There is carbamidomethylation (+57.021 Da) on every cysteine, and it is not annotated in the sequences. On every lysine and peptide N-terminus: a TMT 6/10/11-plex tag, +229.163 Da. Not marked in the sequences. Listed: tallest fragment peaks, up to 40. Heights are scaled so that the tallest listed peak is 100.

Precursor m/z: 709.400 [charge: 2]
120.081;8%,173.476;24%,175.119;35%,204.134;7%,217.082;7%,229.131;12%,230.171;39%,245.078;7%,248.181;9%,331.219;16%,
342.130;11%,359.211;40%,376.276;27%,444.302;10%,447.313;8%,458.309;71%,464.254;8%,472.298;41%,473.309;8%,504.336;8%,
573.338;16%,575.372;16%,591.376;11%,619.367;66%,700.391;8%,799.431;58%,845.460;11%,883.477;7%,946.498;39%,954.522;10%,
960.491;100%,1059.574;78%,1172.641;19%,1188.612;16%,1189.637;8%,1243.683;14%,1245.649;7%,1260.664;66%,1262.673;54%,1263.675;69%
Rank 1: ELFPEDVIAR (99%)
Modifications: only the fixed ones
Chemical formula: C62[13C]4H105N14[15N]O19
Backbone bonds with an ion: 7 of 9
Protein match: alanine transaminase (CHLRE_06g284700v5, A0A2K3DPY9)
Organism: Chlamydomonas reinhardtii
Neutral mass: 1416.785 Da
Stretches of unproven order: P4-E5, V7-I8
Assigned peaks:
960.491: b6
458.309: y4
619.367: b3
799.431: y7
472.298: b2
359.211: b1
230.171: intact tag
946.498: y8
175.119: y1
1172.641: b8
331.219: a1
573.338: y5
1243.683: b9
229.131: y2-NH3
845.460: b5
591.376: a3
342.130: int PED
444.302: a2
700.391: precursor-H2O++
120.081: Imm-F
245.078: int ED
217.082: int ED-CO

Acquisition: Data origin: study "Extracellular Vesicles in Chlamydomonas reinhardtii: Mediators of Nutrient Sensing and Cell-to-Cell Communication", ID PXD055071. This sample is of Chlamydomonas reinhardtii origin. Sample details: material: extracellular vesicles from culture medium. Protease for the digest: trypsin. Measured on Orbitrap Fusion (HCD).